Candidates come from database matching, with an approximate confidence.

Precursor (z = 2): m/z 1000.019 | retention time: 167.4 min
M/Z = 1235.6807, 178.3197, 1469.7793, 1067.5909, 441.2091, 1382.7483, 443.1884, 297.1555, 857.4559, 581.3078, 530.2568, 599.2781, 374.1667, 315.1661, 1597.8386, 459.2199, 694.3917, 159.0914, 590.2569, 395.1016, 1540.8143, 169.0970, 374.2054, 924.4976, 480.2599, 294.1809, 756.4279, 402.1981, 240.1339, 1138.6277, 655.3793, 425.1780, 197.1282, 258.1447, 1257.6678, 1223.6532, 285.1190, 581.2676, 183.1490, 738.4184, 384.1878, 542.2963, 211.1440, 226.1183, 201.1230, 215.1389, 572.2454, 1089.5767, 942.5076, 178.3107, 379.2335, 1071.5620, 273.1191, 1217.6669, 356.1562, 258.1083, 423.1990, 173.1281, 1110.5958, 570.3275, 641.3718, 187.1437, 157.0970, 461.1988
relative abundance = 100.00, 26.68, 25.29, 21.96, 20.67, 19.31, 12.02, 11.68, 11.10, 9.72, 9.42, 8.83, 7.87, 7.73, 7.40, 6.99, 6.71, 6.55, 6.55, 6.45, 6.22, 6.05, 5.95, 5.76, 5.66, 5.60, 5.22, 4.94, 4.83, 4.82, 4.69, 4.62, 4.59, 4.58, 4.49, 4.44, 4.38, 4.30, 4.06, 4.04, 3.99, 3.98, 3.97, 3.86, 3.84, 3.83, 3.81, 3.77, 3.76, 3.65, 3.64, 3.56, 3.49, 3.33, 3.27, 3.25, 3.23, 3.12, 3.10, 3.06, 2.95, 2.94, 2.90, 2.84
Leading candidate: (+43.01)-LTGSGASFPAPIYLTWFK (85%); else something else (15%)
Mods: carbamylation on the N-terminus
Formula: C97H139N21O25
Calculated mass: 1998.0251 Da
Explained intensity: 71%
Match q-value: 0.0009
Interpreted peaks: 294.1809 (y2 +FK); 480.2599 (y3 +W); 581.3078 (y4 +T); 694.3917 (y5 +L); 857.4559 (y6 +Y); 1067.5909 (y8 +PI); 1138.6277 (y9 +A); 1235.6807 (y10 +P); 1382.7483 (y11 +F); 1469.7793 (y12 +S); 1540.8143 (y13 +A); 1597.8386 (y14 +G); 157.0970 (b1 +(+43.01)-L); 258.1447 (b2 +T); 315.1661 (b3 +G); 402.1981 (b4 +S); 459.2199 (b5 +G); 530.2568 (b6 +A); 1217.6669 (y10-H2O); 240.1339 (b2-H2O); 297.1555 (b3-H2O); 384.1878 (b4-H2O); 441.2091 (b5-H2O); 599.2781 (b7-H2O); 374.2054 (a4); 169.0970 (internal-PA); 183.1490 (internal-PI-CO); 187.1437 (internal-LT-CO); 197.1282 (internal-LT-H2O); 211.1440 (internal-PI); 215.1389 (internal-LT); 273.1191 (internal-GSGA); 379.2335 (internal-PAPI); 542.2963 (internal-PAPIY); 655.3793 (internal-PAPIYL); 159.0914 (W immonium)

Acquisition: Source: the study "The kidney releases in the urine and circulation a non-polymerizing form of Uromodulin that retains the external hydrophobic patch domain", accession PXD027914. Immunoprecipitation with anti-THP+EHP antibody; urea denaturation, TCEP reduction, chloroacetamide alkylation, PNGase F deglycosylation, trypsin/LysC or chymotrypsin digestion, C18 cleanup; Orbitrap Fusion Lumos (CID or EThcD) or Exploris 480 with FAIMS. Sample conditions: organism: Homo sapiens; method: Orbitrap Fusion Lumos, trypsin digest, EThcD. Cleavage enzyme: trypsin. Precursor fragmentation: HCD.